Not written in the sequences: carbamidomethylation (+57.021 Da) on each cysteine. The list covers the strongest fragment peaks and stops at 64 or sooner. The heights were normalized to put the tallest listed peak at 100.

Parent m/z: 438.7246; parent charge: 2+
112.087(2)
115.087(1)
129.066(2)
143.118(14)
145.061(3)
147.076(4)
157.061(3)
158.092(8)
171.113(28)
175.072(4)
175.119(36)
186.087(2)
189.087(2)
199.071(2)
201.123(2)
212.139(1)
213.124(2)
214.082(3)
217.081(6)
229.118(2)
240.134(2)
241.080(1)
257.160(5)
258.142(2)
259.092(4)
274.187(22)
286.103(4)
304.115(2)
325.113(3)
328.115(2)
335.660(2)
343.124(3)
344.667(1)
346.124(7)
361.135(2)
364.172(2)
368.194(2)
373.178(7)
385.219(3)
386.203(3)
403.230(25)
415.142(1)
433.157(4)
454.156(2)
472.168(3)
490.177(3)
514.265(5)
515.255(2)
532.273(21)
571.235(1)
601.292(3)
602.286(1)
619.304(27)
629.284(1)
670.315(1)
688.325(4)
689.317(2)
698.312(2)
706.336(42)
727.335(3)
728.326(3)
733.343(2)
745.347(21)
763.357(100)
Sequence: LGSSEEVR
Chance of being right: 0.99
Modifications: none; Molecular formula: C35H61N11O15; Cleavages seen: 7 of 7; Residues the ladder does not order: none
Explained peaks:
  175.119 y1
  274.187 y2
  403.230 y3
  532.273 y4
  619.304 y5
  706.336 y6
  763.357 y7
  171.113 b2
  258.142 b3
  158.092 y1-NH3
  257.160 y2-NH3
  385.219 y3-H2O
  386.203 y3-NH3
  514.265 y4-H2O
  601.292 y5-H2O
  688.325 y6-H2O
  689.317 y6-NH3
  344.667 y6-H2O 2+
  745.347 y7-H2O
  373.178 y7-H2O 2+
  240.134 b3-H2O
  143.118 a2
  145.061 GS internal
  147.076 SS-CO internal
  157.061 SS-H2O internal
  175.072 SS internal
  189.087 SE-CO internal
  199.071 SE-H2O internal
  201.123 EV-CO internal
  217.081 SE internal
  229.118 EV internal
  241.080 EE-H2O internal
  259.092 EE internal
  286.103 SSE-H2O internal
  304.115 SSE internal
  328.115 SEE-H2O internal
  346.124 SEE internal
  361.135 GSSE internal
  433.157 SSEE internal
  112.087 immonium R-NH3

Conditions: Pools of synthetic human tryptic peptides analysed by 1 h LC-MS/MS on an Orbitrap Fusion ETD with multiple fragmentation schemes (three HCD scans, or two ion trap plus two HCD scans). Conditions of this sample: run type: standard. Fragmented using HCD. Material: synthetic peptides.